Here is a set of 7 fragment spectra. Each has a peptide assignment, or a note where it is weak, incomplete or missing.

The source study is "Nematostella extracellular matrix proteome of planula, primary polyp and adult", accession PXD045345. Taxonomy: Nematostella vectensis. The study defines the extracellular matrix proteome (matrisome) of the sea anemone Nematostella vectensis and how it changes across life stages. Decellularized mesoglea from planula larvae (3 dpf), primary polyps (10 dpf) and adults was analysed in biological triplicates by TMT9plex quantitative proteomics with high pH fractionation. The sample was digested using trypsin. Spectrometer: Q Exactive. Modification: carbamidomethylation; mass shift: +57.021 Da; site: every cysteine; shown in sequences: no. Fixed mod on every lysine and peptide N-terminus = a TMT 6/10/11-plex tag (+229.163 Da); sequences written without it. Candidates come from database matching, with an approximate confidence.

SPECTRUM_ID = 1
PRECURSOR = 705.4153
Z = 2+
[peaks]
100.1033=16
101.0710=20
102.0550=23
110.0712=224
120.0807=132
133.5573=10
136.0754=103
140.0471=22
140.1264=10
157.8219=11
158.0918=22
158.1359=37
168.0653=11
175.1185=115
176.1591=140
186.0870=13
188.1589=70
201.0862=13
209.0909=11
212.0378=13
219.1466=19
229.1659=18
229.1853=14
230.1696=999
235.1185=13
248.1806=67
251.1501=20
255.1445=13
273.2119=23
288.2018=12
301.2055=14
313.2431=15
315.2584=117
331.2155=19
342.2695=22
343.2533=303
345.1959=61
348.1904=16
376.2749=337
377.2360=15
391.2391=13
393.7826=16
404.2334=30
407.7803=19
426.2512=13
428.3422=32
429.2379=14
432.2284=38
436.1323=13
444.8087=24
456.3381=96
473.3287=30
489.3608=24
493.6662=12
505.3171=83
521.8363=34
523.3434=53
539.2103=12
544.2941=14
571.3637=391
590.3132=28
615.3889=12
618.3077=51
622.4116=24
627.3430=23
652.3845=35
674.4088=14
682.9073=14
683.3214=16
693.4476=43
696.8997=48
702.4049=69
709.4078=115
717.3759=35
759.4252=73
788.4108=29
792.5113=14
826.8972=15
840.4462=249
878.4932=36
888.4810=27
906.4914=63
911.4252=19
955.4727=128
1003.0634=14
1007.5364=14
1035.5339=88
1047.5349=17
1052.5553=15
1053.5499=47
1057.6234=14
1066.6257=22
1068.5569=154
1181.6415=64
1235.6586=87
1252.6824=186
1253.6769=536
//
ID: DSWVAVFK - fairly confident
Modified residues: only the fixed ones
Formula: C62[13C]8H106N12[15N]2O16
Order not shown by the fragments: none
Identified fragments: 230.1696 = intact tag; 376.2749 = y(1); 120.0807 = imm(F); 345.1959 = b(1); 523.3434 = y(2); 618.3077 = b(3); 696.8997 = precursor-NH3 2+; 693.4476 = y(4); 432.2284 = b(2); 717.3759 = b(4); 404.2334 = a(2); 788.4108 = b(5); 590.3132 = a(3); 622.4116 = y(3); 792.5113 = y(5)

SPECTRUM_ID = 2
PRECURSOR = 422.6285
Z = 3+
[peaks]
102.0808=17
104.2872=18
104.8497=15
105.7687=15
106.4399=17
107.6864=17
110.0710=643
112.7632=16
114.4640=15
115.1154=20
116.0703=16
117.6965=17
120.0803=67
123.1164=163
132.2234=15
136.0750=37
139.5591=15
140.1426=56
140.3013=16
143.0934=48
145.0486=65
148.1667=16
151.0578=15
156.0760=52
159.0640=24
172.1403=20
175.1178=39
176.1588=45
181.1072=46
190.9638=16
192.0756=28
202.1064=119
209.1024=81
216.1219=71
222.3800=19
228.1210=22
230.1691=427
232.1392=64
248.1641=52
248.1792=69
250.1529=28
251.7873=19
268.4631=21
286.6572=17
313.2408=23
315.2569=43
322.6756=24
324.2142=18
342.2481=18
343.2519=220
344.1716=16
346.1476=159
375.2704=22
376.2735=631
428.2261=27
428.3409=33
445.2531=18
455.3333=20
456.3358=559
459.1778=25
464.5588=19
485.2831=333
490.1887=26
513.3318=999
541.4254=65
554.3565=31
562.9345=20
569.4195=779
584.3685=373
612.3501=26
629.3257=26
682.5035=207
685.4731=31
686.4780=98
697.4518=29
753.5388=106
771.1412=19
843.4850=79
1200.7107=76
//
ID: LLLIAHK - fairly confident
Modified residues: only the fixed ones
Formula: C55[13C]8H110N12[15N]2O12
Order not shown by the fragments: none
Identified fragments: 513.3318 = y(2); 569.4195 = b(3); 110.0710 = imm(H); 376.2735 = y(1); 456.3358 = b(2); 230.1691 = intact tag; 584.3685 = y(3); 343.2519 = b(1); 682.5035 = b(4); 753.5388 = b(5); 209.1024 = int(AH); 541.4254 = a(3); 181.1072 = int(AH-CO); 315.2569 = a(1); 428.3409 = a(2); 697.4518 = y(4)

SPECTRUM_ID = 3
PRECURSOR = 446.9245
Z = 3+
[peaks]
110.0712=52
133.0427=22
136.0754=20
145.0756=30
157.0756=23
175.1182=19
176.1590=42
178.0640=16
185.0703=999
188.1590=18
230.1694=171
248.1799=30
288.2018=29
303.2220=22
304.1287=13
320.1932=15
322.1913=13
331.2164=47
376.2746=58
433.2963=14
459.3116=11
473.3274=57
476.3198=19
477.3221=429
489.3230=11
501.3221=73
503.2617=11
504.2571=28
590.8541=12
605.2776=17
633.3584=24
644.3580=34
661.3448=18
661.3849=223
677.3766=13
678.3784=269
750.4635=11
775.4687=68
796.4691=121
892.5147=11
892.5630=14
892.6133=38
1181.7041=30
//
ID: none found

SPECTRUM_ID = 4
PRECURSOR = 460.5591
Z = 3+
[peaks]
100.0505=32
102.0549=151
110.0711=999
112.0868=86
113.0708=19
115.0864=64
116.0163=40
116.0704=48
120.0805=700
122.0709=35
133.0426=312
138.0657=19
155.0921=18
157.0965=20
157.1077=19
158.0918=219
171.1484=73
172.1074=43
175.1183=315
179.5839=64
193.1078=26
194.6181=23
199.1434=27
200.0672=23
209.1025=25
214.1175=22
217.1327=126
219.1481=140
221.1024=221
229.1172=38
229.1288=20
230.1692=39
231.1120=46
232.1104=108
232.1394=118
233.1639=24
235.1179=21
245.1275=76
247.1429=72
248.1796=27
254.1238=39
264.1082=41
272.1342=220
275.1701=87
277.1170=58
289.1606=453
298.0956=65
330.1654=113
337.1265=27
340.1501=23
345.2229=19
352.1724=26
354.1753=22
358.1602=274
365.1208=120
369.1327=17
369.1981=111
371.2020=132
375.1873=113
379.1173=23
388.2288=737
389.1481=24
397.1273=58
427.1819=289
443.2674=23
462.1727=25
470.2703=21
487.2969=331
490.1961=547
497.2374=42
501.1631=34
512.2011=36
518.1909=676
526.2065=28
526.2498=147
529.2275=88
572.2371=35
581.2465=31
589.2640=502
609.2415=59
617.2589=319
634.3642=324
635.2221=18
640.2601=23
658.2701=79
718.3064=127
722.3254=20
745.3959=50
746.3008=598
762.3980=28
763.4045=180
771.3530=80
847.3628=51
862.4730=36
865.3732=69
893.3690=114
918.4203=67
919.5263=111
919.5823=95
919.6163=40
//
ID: not identified

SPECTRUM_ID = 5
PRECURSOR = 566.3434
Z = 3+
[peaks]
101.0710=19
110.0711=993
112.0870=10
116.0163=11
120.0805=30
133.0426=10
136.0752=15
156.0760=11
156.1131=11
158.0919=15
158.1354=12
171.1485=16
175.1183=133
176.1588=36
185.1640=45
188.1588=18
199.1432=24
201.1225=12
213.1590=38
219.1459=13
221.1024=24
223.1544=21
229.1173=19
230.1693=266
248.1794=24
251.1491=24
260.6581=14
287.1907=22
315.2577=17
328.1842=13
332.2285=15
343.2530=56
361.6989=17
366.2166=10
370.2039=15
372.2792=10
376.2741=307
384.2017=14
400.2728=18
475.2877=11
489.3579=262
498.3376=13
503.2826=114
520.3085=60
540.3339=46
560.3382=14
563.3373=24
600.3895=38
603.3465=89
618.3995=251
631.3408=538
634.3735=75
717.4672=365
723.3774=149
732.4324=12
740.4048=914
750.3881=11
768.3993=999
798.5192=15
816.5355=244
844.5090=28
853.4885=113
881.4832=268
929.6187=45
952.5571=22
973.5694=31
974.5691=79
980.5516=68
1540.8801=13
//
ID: LCQHLVVELK - confident
Modified residues: only the fixed ones
Formula: C71[13C]8H135N17[15N]2O19S
Order not shown by the fragments: none
Identified fragments: 768.3993 = b(4); 110.0711 = imm(H); 740.4048 = a(4); 631.3408 = b(3); 717.4672 = y(4); 376.2741 = y(1); 881.4832 = b(5); 230.1693 = intact tag; 489.3579 = y(2); 618.3995 = y(3); 816.5355 = y(5); 503.2826 = b(2); 853.4885 = a(5); 603.3465 = a(3); 980.5516 = b(6); 343.2530 = b(1); 929.6187 = y(6); 185.1640 = int(LV-CO); 213.1590 = int(LV); 600.3895 = y(3)-H2O; 199.1432 = int(VV); 251.1491 = int(HL); 952.5571 = a(6); 223.1544 = int(HL-CO); 229.1173 = int(VE); 101.0710 = imm(Q); 315.2577 = a(1); 171.1485 = int(VV-CO); 798.5192 = y(5)-H2O; 560.3382 = precursor-H2O 3+; 328.1842 = int(VVE); 201.1225 = int(VE-CO); 750.3881 = b(4)-H2O; 475.2877 = a(2); 133.0426 = imm(C(cam))

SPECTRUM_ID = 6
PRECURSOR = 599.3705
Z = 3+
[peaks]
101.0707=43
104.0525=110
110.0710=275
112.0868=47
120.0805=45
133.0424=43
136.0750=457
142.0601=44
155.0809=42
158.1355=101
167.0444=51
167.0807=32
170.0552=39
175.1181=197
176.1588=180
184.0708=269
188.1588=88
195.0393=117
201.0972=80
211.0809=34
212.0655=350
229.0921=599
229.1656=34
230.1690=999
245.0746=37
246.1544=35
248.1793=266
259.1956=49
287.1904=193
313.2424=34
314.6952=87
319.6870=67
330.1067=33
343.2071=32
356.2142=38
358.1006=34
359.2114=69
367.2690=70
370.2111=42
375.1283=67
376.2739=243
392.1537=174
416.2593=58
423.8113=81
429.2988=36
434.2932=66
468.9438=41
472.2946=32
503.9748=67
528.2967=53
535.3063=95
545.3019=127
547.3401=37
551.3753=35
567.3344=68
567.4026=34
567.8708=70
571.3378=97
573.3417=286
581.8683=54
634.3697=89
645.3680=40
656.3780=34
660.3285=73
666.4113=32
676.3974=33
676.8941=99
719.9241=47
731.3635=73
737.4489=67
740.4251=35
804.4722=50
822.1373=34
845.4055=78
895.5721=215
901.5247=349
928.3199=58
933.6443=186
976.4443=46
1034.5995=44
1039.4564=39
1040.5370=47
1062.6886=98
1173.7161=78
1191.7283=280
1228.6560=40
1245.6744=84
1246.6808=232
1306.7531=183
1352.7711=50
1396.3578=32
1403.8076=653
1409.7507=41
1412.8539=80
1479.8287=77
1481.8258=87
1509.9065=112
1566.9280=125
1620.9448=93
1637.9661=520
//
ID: no confident match

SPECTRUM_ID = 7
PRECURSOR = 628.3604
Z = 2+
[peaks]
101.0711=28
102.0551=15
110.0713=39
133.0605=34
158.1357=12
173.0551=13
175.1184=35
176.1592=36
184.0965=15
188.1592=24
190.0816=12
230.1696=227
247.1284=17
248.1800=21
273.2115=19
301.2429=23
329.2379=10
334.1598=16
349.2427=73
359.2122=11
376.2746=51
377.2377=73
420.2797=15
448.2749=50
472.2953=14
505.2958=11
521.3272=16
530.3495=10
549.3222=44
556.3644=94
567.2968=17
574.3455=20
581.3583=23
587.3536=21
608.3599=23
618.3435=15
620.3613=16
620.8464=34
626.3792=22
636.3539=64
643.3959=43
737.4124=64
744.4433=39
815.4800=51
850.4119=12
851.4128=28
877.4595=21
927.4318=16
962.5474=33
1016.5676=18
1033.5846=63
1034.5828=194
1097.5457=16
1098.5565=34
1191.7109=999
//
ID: FATSPM(ox)K - tentative
Identified fragments: 230.1696 = intact tag; 556.3644 = y(3)-CH4SO; 377.2377 = b(1); 349.2427 = a(1); 636.3539 = b(4); 376.2746 = y(1); 815.4800 = y(6)-CH4SO; 448.2749 = b(2); 549.3222 = b(3); 643.3959 = y(4)-CH4SO; 744.4433 = y(5)-CH4SO; 608.3599 = a(4); 620.3613 = y(3); 521.3272 = a(3); 618.3435 = b(4)-H2O; 420.2797 = a(2); 505.2958 = y(2)-H2O